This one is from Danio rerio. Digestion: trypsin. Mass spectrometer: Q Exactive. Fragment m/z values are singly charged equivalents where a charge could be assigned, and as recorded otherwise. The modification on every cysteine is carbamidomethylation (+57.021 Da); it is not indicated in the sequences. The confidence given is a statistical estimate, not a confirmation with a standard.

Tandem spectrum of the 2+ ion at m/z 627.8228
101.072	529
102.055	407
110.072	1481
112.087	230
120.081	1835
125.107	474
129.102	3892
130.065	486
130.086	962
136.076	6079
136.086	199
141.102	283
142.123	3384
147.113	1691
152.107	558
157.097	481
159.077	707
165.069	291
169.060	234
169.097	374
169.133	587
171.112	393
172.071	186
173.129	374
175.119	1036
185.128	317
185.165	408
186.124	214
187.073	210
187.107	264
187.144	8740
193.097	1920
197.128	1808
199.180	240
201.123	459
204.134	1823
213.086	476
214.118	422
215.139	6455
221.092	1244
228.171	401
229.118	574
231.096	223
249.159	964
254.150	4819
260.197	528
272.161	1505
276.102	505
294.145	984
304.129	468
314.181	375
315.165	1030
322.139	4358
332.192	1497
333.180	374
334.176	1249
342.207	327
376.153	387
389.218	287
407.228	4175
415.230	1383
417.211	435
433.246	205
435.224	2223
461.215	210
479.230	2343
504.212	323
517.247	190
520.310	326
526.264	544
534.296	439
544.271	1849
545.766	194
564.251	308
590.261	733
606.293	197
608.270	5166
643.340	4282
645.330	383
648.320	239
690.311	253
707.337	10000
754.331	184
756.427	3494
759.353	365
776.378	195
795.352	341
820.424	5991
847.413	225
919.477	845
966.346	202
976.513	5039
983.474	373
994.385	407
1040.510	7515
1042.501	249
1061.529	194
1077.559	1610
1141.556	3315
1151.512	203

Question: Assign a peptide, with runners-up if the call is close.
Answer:
* ITGYIVEM[+15.9949]QGK | 99%

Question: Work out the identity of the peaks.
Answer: 147.113 = y_1, 204.134 = y_2, 332.192 = y_3, 479.230 = y_4, 608.270 = y_5, 707.337 = y_6, 820.424 = y_7, 1040.510 = y_9, 1141.556 = y_10, 215.139 = b_2, 272.161 = b_3, 435.224 = b_4, 129.102 = y_1-H2O, 130.086 = y_1-NH3, 186.124 = y_2-H2O, 187.107 = y_2-NH3, 314.181 = y_3-H2O, 315.165 = y_3-NH3, 415.230 = y_4-CH4SO, 461.215 = y_4-H2O, 544.271 = y_5-CH4SO, 590.261 = y_5-H2O, 643.340 = y_6-CH4SO, 690.311 = y_6-NH3, 756.427 = y_7-CH4SO, 976.513 = y_9-CH4SO, 1077.559 = y_10-CH4SO, 197.128 = b_2-H2O, 254.150 = b_3-H2O, 417.211 = b_4-H2O, 187.144 = a_2, 407.228 = a_4, 159.077 = int. TG, 193.097 = int. GY-CO, 201.123 = int. VE-CO, 221.092 = int. GY, 229.118 = int. VE, 276.102 = int. M[+15.9949]Q, 304.129 = int. TGY-H2O, 322.139 = int. TGY, 334.176 = int. GYI, 376.153 = int. VEM[+15.9949], 433.246 = int. GYIV, 504.212 = int. VEM[+15.9949]Q, 101.072 = Imm-Q, 102.055 = Imm-E, 136.076 = Imm-Y

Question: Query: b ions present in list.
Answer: b2, b3 and b4.

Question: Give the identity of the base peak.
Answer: What appears at m/z 707.337 is y_6, namely the last 6 residues (VEMQGK), charge 1+.

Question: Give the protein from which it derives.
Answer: Titin isoform X1 (ttn.2, A0AC58GHF7), residues 20779 to 20789.

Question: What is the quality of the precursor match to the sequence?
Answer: By calculation the m/z is 627.8236, which means an error of -1.2 ppm.